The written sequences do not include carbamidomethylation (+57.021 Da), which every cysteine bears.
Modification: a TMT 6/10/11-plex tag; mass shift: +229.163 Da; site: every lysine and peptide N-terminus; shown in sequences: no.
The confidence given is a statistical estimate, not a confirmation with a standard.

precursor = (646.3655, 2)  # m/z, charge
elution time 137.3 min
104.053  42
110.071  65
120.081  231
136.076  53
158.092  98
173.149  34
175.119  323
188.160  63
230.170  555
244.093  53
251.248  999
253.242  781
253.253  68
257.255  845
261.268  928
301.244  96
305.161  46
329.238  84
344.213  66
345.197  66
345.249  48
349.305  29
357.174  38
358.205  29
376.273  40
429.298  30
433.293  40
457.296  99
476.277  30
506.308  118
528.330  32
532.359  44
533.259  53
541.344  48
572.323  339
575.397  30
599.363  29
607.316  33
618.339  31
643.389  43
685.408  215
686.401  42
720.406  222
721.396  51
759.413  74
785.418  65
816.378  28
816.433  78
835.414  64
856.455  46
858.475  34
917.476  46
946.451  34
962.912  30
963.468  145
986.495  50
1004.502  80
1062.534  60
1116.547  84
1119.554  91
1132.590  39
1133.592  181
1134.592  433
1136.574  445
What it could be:
1. VQDLMTSLR (confidence 99%)
Mass error: -0.3 ppm
Explained intensity: 24%
Backbone bonds with an ion: 6 of 8
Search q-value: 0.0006
Peaks accounted for: 104.053 = immonium M, 158.092 = y1-17, 175.119 = y1, 230.170 = whole tag, 301.244 = a1, 329.238 = b1, 358.205 = y3-17, 429.298 = a2, 457.296 = b2, 476.277 = y4, 572.323 = b3, 607.316 = y5, 685.408 = b4, 720.406 = y6

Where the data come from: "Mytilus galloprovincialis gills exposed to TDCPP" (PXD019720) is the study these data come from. In terms of species, the sample is from Mytilus galloprovincialis. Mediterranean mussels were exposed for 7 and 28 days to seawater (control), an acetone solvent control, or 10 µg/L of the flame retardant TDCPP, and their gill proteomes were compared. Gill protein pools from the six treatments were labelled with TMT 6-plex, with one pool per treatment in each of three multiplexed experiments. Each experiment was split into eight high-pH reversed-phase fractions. Sample conditions: run type: fraction series; material: gills; mixed conditions: control, solvent control (acetone) and TDCPP 10 µg/L at 7 and 28 days; extract: high pH reversed-phase peptide fraction; fraction: fraction 6. Proteins were cut into peptides with trypsin. The peptides were measured on LTQ Orbitrap Elite.